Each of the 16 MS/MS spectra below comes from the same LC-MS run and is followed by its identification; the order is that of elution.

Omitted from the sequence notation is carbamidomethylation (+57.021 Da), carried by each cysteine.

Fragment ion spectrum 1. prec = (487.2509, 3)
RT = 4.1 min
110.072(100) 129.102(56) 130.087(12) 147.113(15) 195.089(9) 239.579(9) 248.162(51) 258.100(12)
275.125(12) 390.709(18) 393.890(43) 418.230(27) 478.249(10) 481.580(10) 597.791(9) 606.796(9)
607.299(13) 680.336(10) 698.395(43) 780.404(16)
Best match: HGKELDSSKTETK
Est. probability: 90%
Modifications: none
Calculated mass: 1458.7314 Da
Bond coverage: 5 of 12
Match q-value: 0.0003
Observed mass: 1458.731 Da
Fragment assignments:
- y1, 147.113
- y2, 248.162
- y4, 478.249
- y7, 780.404
- y7++, 390.709
- b2, 195.089
- b6, 680.336
- b11++, 606.796
- y1-H2O, 129.102
- y1-NH3, 130.087
- b11-H2O++, 597.791
- precursor-NH3+++, 481.580
- imm(H), 110.072
- b11++ M+1, 607.299

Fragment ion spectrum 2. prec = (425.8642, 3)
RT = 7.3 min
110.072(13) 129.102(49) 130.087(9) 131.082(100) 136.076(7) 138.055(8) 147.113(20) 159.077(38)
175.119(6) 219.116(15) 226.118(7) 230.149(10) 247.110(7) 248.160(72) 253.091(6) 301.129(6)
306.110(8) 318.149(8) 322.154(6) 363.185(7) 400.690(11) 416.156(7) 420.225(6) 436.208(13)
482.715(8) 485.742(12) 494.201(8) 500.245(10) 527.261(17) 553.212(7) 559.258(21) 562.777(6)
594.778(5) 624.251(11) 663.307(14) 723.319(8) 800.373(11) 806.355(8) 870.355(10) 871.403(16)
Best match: SAM(+15.99)VAHYHDTK
Est. probability: 99%
Modifications: oxidation on M3
Calculated mass: 1274.5714 Da
Bond coverage: 10 of 10
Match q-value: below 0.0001
Observed mass: 1274.571 Da
Fragment assignments:
- y1, 147.113
- y2, 248.160
- y3, 363.185
- y4, 500.245
- y5, 663.307
- y6, 800.373
- y6++, 400.690
- y7, 871.403
- y7++, 436.208
- y8++, 485.742
- y9++, 559.258
- y10++, 594.778
- b2, 159.077
- b3, 306.110
- y1-H2O, 129.102
- y1-NH3, 130.087
- y2-H2O, 230.149
- y9-CH4SO++, 527.261
- y10-CH4SO++, 562.777
- a2, 131.082
- M(+15.99)V-CO internal, 219.116
- M(+15.99)V internal, 247.110
- HD internal, 253.091
- HY internal, 301.129
- AM(+15.99)V internal, 318.149
- YHD internal, 416.156
- HYHD internal, 553.212
- imm(H), 110.072
- imm(Y), 136.076

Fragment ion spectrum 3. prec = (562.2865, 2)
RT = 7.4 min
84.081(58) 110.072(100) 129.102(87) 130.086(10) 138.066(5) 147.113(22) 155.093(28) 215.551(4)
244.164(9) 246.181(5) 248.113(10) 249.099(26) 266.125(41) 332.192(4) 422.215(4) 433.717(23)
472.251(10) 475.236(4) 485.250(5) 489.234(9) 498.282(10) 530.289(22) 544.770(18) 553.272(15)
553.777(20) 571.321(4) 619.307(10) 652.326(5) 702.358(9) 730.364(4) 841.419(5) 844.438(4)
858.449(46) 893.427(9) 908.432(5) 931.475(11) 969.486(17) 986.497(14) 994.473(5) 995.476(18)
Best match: KSSTTPM(+15.99)EVK
Est. probability: 99%
Modifications: oxidation on M7
Calculated mass: 1122.5591 Da
Bond coverage: 5 of 9
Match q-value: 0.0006
Observed mass: 1122.558 Da
Fragment assignments:
- y1, 147.113
- y2, 246.181
- y5, 619.307
- y8, 908.432
- y9, 995.476
- b9++, 489.234
- y1-H2O, 129.102
- y1-NH3, 130.086
- y6-H2O, 702.358
- y8-CH4SO, 844.438
- y9-CH4SO, 931.475
- precursor-CH4SO++, 530.289
- precursor-H2O++, 553.272
- precursor-NH3++, 553.777
- imm(K-NH3), 84.081

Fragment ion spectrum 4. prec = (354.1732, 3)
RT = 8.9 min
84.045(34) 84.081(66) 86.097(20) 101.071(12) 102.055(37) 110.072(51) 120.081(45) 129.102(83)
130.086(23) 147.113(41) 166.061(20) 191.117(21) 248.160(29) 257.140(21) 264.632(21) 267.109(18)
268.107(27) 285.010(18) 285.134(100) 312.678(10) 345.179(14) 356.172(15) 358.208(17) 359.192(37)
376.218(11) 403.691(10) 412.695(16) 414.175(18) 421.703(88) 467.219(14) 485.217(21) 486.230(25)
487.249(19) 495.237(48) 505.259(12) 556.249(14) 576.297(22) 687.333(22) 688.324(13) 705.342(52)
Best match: AFHEAEQTK
Est. probability: 99%
Modifications: none
Calculated mass: 1059.4985 Da
Bond coverage: 8 of 8
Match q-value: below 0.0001
Observed mass: 1059.498 Da
Fragment assignments:
- y1, 147.113
- y2, 248.160
- y3, 376.218
- y4, 505.259
- y5, 576.297
- y6, 705.342
- y7++, 421.703
- y8++, 495.237
- b3, 356.172
- b4, 485.217
- b5, 556.249
- y1-H2O, 129.102
- y1-NH3, 130.086
- y3-H2O, 358.208
- y3-NH3, 359.192
- y4-H2O, 487.249
- y6-H2O, 687.333
- y6-NH3, 688.324
- y7-H2O++, 412.695
- y8-H2O++, 486.230
- a2, 191.117
- FH-CO internal, 257.140
- HE internal, 267.109
- FH internal, 285.134
- FHE internal, 414.175
- imm(E-H2O), 84.045
- imm(K-NH3), 84.081
- imm(Q), 101.071
- imm(E), 102.055
- imm(H), 110.072
- imm(F), 120.081

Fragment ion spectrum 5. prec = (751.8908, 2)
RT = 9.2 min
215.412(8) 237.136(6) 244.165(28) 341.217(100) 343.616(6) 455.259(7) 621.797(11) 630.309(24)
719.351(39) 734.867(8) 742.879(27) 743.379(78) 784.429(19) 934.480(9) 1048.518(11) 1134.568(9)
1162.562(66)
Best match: RGYVAGDSKNNPPK
Est. probability: 90%
Modifications: none
Calculated mass: 1501.7637 Da
Bond coverage: 5 of 13
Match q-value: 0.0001
Observed mass: 1501.767 Da
Fragment assignments:
- y2, 244.165
- y3, 341.217
- y4, 455.259
- y7, 784.429
- b7, 719.351
- b9, 934.480
- b10, 1048.518
- b11, 1162.562
- b12++, 630.309
- b12-NH3++, 621.797
- a11, 1134.568
- precursor-H2O++, 742.879
- precursor-NH3++, 743.379

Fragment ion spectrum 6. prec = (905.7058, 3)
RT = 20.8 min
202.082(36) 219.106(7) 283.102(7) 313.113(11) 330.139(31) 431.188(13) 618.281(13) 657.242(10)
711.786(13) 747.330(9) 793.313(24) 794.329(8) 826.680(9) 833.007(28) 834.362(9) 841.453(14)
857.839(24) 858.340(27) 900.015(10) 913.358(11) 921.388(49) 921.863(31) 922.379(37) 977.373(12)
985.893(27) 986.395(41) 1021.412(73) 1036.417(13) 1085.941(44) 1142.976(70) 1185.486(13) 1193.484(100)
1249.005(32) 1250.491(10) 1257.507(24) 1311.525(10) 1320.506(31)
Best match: SNQTNEAQQEYRDDDSSEAQEDR
Est. probability: 99%
Modifications: none
Calculated mass: 2714.0924 Da
Bond coverage: 15 of 22
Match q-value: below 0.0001
Observed mass: 2714.096 Da
Fragment assignments:
- y5, 618.281
- y6, 747.330
- y7, 834.362
- y8, 921.388
- y9, 1036.417
- y12++, 711.786
- y13++, 793.313
- y14++, 857.839
- y15++, 921.863
- y16++, 985.893
- y17++, 1021.412
- y18++, 1085.941
- y19++, 1142.976
- y20++, 1193.484
- y21++, 1257.507
- b2, 202.082
- b3, 330.139
- b4, 431.188
- y15-NH3++, 913.358
- y16-NH3++, 977.373
- y21-NH3++, 1249.005
- b3-NH3, 313.113
- b6-NH3, 657.242
- precursor-NH3+++, 900.015
- y14++ M+1, 858.340
- y16++ M+1, 986.395

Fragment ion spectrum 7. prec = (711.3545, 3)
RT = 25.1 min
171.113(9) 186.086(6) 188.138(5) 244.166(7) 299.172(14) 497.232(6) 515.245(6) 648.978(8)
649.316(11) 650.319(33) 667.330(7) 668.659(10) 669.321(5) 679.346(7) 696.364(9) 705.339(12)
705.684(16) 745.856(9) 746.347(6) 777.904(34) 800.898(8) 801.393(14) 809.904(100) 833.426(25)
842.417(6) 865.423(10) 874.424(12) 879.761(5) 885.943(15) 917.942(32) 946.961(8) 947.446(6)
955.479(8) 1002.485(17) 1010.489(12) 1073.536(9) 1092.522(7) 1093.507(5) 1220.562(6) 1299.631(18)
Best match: KPQDNLHPEGDFERPQPK
Est. probability: 90%
Modifications: none
Calculated mass: 2131.0447 Da
Bond coverage: 5 of 17
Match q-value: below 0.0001
Observed mass: 2131.042 Da
Fragment assignments:
- y2, 244.166
- y9, 1073.536
- y11, 1299.631
- y11++, 650.319
- y17++, 1002.485
- y17+++, 668.659
- b6, 696.364
- b7, 833.426
- b6-NH3, 679.346
- precursor-NH3+++, 705.684

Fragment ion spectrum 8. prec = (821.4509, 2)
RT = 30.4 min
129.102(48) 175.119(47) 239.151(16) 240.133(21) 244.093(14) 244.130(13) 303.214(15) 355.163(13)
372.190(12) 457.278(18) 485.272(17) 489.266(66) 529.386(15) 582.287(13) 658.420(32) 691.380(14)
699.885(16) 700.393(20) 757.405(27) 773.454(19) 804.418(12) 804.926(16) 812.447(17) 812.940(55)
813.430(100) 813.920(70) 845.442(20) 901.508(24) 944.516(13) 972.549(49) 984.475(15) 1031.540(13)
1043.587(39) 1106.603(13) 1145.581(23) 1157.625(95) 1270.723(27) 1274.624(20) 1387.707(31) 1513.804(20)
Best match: KDQINAAQDELIKR
Est. probability: 99%
Modifications: none
Calculated mass: 1640.8846 Da
Bond coverage: 12 of 13
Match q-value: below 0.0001
Observed mass: 1640.887 Da
Fragment assignments:
- y1, 175.119
- y2, 303.214
- y4, 529.386
- y5, 658.420
- y6, 773.454
- y7, 901.508
- y8, 972.549
- y9, 1043.587
- y10, 1157.625
- y11, 1270.723
- y12++, 699.885
- y13, 1513.804
- y13++, 757.405
- b2, 244.130
- b3, 372.190
- b4, 485.272
- b9, 984.475
- y12-NH3++, 691.380
- b3-NH3, 355.163
- b5-NH3, 582.287
- a4, 457.278
- precursor-H2O++, 812.447
- precursor-NH3++, 812.940
- DQ internal, 244.093
- y12++ M+1, 700.393

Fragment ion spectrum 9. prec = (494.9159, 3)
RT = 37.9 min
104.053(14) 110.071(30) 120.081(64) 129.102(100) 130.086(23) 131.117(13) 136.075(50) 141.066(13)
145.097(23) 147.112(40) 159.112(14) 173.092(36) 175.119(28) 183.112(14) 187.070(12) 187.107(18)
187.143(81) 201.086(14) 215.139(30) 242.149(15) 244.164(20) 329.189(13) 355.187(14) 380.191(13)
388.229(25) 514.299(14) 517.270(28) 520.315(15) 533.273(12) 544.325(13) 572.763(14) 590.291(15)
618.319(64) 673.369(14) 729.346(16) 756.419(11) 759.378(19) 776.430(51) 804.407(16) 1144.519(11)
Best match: AEKFNFQTEVNR
Est. probability: 99%
Modifications: none
Calculated mass: 1481.7263 Da
Bond coverage: 6 of 11
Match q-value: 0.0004
Observed mass: 1481.726 Da
Fragment assignments:
- y1, 175.119
- y3, 388.229
- y4, 517.270
- y5, 618.319
- b2, 201.086
- b5, 590.291
- y6-NH3, 729.346
- a2, 173.092
- imm(F), 120.081

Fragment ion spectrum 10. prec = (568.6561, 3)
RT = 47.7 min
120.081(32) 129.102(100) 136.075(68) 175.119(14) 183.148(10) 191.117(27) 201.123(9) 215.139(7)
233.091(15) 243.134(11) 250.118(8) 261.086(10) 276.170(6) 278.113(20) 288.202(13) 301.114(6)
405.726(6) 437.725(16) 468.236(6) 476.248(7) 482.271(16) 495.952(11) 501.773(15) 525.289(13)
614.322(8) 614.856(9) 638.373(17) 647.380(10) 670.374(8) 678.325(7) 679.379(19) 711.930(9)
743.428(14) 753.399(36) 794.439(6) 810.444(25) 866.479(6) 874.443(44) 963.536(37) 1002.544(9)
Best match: AFKELIKPVM(+15.99)NELR
Est. probability: 99%
Modifications: oxidation on M10
Calculated mass: 1702.9440 Da
Bond coverage: 8 of 13
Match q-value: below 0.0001
Observed mass: 1702.946 Da
Fragment assignments:
- y1, 175.119
- y2, 288.202
- y5, 678.325
- y7, 874.443
- y7++, 437.725
- y8, 1002.544
- y8++, 501.773
- y10++, 614.856
- y11++, 679.379
- y12++, 743.428
- y12+++, 495.952
- b4, 476.248
- y5-CH4SO, 614.322
- y7-CH4SO, 810.444
- y7-CH4SO++, 405.726
- y11-CH4SO++, 647.380
- y11-H2O++, 670.374
- a2, 191.117
- imm(F), 120.081
Likely interfering peptide: YNYDGQPIDINVHR, 3+, precursor 568.61. Ions: b2 278.113, y4 525.289, y5 638.373, y6 753.399, y7 866.479, y8 963.536

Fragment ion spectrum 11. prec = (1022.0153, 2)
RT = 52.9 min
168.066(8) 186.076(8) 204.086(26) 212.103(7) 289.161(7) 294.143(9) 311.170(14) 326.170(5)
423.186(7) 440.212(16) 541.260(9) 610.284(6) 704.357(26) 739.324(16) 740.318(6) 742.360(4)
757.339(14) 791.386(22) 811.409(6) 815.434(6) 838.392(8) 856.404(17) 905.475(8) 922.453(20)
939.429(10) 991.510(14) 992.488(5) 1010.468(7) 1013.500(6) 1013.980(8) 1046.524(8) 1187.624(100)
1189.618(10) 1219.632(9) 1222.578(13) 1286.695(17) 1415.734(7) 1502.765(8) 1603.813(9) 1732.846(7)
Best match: NPVETSEVPVSISPANTSSK
Est. probability: 99%
Modifications: none
Calculated mass: 2042.0168 Da
Bond coverage: 10 of 19
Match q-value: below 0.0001
Observed mass: 2042.016 Da
Fragment assignments:
- y7, 704.357
- y8, 791.386
- y10, 991.510
- y12, 1187.624
- y13, 1286.695
- y14, 1415.734
- y15, 1502.765
- y16, 1603.813
- y17, 1732.846
- b2, 212.103
- b3, 311.170
- b4, 440.212
- b5, 541.260
- b7, 757.339
- b8, 856.404
- b3-NH3, 294.143
- b4-NH3, 423.186
- b6-H2O, 610.284
- b7-H2O, 739.324
- b8-H2O, 838.392
- precursor-NH3++, 1013.500
- PVE internal, 326.170

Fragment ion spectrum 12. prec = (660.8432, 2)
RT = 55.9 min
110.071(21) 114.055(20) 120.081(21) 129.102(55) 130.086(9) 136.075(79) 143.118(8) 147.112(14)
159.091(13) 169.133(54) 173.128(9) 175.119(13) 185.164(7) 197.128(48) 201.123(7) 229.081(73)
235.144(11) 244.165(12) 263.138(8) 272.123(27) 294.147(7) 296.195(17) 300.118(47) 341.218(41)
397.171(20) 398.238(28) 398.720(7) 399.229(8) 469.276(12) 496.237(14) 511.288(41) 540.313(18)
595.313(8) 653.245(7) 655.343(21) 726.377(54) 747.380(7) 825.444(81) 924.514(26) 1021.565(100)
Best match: (+42.01)-ADAPVVADAAGPPK
Est. probability: 99%
Modifications: acetylation on the N-terminus
Calculated mass: 1319.6721 Da
Bond coverage: 13 of 13
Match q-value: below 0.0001
Observed mass: 1319.672 Da
Fragment assignments:
- y1, 147.112
- y2, 244.165
- y3, 341.218
- y4, 398.238
- y5, 469.276
- y6, 540.313
- y7, 655.343
- y8, 726.377
- y9, 825.444
- y10, 924.514
- y11, 1021.565
- y11++, 511.288
- b1, 114.055
- b2, 229.081
- b3, 300.118
- b4, 397.171
- b5, 496.237
- b6, 595.313
- y1-H2O, 129.102
- y1-NH3, 130.086
- a3, 272.123
- PV-CO internal, 169.133
- PV internal, 197.128
- PVV internal, 296.195

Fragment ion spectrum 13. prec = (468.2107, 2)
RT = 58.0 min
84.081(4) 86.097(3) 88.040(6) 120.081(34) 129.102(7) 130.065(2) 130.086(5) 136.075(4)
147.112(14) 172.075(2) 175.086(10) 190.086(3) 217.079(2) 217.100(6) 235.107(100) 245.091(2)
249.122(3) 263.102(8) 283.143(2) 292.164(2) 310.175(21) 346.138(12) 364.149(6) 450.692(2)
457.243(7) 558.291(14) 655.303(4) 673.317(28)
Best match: DFDTFYK
Est. probability: 99%
Modifications: none
Calculated mass: 934.4072 Da
Bond coverage: 5 of 6
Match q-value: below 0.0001
Observed mass: 934.407 Da
Fragment assignments:
- y1, 147.112
- y2, 310.175
- y3, 457.243
- y4, 558.291
- y5, 673.317
- b2, 263.102
- y1-H2O, 129.102
- y1-NH3, 130.086
- y2-H2O, 292.164
- y5-H2O, 655.303
- b2-H2O, 245.091
- a1, 88.040
- a2, 235.107
- TF internal, 249.122
- FDT-H2O internal, 346.138
- FDT internal, 364.149
- imm(K-NH3), 84.081
- imm(F), 120.081
- imm(Y), 136.075

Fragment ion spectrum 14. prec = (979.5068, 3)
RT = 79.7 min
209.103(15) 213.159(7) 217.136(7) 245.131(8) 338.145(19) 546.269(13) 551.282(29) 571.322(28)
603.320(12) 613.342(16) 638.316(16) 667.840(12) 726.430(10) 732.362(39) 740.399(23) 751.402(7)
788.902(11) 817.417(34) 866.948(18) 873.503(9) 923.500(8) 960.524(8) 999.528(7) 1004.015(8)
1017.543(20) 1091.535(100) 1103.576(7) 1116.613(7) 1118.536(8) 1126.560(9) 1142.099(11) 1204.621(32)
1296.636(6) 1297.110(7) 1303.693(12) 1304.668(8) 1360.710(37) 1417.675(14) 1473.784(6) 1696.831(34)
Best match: AHEPKPITM(+15.99)IAEEIGVLPNELSPYGSK
Est. probability: 90%
Modifications: oxidation on M9
Calculated mass: 2935.5001 Da
Bond coverage: 12 of 26
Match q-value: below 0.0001
Observed mass: 2935.499 Da
Fragment assignments:
- y5, 551.282
- y6, 638.316
- y7, 751.402
- y10, 1091.535
- y10++, 546.269
- y11, 1204.621
- y12, 1303.693
- y13, 1360.710
- y14, 1473.784
- b2, 209.103
- b3, 338.145
- b11++, 603.320
- b12++, 667.840
- b13++, 732.362
- b14++, 788.902
- b15++, 817.417
- b16++, 866.948
- b17++, 923.500
- VL internal, 213.159

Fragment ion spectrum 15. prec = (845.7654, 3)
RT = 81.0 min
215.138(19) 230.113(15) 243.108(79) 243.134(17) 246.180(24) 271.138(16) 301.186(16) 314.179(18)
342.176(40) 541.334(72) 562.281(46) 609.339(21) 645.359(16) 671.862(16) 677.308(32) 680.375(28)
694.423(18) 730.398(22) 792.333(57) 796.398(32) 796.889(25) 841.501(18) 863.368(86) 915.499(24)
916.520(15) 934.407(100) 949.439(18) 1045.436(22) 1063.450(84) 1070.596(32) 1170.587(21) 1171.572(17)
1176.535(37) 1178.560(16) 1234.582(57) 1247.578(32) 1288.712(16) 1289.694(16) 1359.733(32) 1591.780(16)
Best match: KPLNQIFTQFAALEAADDGSGDVK
Est. probability: 99%
Modifications: none
Calculated mass: 2534.2653 Da
Bond coverage: 12 of 23
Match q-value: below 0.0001
Observed mass: 2534.274 Da
Fragment assignments:
- y2, 246.180
- y6, 562.281
- y7, 677.308
- y8, 792.333
- y9, 863.368
- y10, 934.407
- y11, 1063.450
- y12, 1176.535
- y13, 1247.578
- b6, 694.423
- b9, 1070.596
- b10++, 609.339
- b11, 1288.712
- b12, 1359.733
- b12++, 680.375
- y11-H2O, 1045.436
- b12-NH3++, 671.862
- LE-CO internal, 215.138
- TQ internal, 230.113
- NQ internal, 243.108
- LE internal, 243.134

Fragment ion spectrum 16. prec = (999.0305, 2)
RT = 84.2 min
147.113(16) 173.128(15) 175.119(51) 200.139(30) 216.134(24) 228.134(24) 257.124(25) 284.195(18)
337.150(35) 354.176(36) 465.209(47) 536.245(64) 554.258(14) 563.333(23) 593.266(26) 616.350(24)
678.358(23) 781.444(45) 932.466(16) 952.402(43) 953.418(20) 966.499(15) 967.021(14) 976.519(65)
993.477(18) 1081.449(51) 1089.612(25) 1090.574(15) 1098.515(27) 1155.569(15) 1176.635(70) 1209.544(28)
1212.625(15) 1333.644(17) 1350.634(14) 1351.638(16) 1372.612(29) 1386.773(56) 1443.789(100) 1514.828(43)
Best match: EPQQAGPISLGQIDQFLR
Est. probability: 99%
Modifications: none
Calculated mass: 1996.0378 Da
Bond coverage: 9 of 17
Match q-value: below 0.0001
Observed mass: 1996.046 Da
Fragment assignments:
- y1, 175.119
- y4, 563.333
- y5, 678.358
- y8, 976.519
- y9, 1089.612
- y10, 1176.635
- y12, 1386.773
- y13, 1443.789
- y14, 1514.828
- b5, 554.258
- b3-H2O, 337.150
- b4-H2O, 465.209
- b5-H2O, 536.245
- b6-H2O, 593.266
- QQ internal, 257.124
- PQQ internal, 354.176

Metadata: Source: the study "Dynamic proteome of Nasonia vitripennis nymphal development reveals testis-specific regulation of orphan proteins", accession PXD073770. The sample comes from Nasonia vitripennis. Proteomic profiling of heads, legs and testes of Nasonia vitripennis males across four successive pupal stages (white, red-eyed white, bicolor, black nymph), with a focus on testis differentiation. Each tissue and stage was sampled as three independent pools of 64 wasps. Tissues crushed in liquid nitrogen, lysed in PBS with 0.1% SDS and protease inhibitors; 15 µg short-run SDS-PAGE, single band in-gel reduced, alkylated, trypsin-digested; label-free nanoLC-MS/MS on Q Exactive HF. Proteins were proteolysed with trypsin. Spectra from Q Exactive HF.